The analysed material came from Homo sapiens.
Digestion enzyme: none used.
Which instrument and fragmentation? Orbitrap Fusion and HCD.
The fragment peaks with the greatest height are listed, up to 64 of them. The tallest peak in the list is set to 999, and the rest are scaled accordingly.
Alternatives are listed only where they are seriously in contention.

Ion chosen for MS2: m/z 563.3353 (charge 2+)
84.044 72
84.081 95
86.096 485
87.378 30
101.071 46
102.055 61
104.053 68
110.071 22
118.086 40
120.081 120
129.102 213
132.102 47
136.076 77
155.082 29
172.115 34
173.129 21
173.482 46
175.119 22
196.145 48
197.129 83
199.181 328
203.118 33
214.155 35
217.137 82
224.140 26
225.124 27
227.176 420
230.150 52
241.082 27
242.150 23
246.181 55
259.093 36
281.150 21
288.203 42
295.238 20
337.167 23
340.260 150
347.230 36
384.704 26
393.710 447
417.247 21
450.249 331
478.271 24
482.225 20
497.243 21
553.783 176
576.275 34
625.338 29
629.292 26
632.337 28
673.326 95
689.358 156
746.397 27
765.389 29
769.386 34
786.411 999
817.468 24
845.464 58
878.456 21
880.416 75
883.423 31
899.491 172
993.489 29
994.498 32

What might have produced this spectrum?
#1 LLLPGSQERL - 99%

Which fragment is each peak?
immonium E-18 84.044
immonium L/I 86.096
immonium Q 101.071
immonium E 102.055
y1 132.102
int. PG 155.082
a2 199.181
b2 227.176
y2 288.203
b3 340.260
y7-18^2 384.704
y7^2 393.710
y3 417.247
y8^2 450.249
y5 632.337
y6 689.358
y7-17 769.386
y7 786.411
y8 899.491

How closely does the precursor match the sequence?
Compared with the calculated m/z (563.3350), the error amounts to +0.6 ppm.

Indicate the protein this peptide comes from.
Epiplakin (EPPK1, P58107), residues 615 to 624.

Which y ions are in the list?
y1, y2, y3, y5, y6, y7 and y8.

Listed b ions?
b2 and b3.